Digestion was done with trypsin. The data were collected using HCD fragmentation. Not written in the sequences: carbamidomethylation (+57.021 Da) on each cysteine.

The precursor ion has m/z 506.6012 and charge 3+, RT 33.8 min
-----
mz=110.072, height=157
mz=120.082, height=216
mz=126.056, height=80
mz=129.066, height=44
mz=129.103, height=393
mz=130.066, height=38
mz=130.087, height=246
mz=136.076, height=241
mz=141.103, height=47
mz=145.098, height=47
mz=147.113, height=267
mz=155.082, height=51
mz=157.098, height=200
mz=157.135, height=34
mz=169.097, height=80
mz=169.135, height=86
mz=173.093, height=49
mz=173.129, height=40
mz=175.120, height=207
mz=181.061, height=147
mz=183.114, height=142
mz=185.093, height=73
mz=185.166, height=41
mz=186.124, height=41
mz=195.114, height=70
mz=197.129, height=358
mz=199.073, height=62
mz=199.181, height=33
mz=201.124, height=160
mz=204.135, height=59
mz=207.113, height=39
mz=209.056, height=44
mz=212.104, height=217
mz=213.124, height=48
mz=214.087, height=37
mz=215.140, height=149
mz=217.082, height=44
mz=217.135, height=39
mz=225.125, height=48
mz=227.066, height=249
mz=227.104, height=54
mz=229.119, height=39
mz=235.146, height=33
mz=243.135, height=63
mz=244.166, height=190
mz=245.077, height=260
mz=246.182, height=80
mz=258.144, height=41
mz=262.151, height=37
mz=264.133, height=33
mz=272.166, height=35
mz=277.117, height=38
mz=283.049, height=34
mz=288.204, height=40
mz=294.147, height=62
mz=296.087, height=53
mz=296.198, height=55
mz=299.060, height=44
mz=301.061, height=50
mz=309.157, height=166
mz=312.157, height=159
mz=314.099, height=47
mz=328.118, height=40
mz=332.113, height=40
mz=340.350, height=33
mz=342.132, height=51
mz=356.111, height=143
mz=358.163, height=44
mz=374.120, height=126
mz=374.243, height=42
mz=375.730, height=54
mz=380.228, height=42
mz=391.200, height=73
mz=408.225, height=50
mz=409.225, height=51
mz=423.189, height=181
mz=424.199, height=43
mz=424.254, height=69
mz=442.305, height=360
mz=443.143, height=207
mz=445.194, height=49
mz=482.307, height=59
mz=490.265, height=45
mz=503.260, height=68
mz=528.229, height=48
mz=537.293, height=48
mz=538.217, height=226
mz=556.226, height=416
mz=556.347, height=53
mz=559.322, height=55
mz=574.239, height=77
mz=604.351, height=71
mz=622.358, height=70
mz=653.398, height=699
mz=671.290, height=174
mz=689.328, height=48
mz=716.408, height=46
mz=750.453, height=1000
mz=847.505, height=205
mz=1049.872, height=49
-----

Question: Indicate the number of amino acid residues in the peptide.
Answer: Residues: 14.

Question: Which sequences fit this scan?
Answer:
#1 EDEISPPPPNPVVK, confident, 98%

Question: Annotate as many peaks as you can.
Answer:
* 129.103 = y1-H2O
* 130.087 = y1-NH3
* 147.113 = y1
* 157.098 = SP-CO internal
* 169.135 = PV-CO internal
* 173.129 = y3^2
* 183.114 = IS-H2O internal
* 185.093 = SP internal
* 195.114 = PP internal
* 197.129 = PV internal
* 201.124 = IS internal
* 212.104 = PN internal
* 215.140 = EI-CO internal
* 217.082 = a2
* 225.125 = EI-H2O internal
* 227.066 = b2-H2O
* 243.135 = EI internal
* 245.077 = b2
* 246.182 = y2
* 296.198 = PVV internal
* 309.157 = PPN internal
* 356.111 = b3-H2O
* 358.163 = DEI internal
* 374.120 = b3
* 375.730 = y7^2
* 408.225 = PNPV internal
* 424.254 = y8^2
* 442.305 = y4
* 445.194 = DEIS internal
* 503.260 = PPPPN internal
* 556.226 = b5-H2O
* 556.347 = y5
* 574.239 = b5
* 604.351 = PPNPVV internal
* 653.398 = y6
* 671.290 = b6
* 750.453 = y7
* 847.505 = y8

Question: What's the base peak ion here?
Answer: Ion y7 is the peak at m/z 750.453: the last 7 residues (PPNPVVK), charge 1+.

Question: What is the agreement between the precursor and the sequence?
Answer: Theory gives m/z 506.5997; the error is then +2.9 ppm.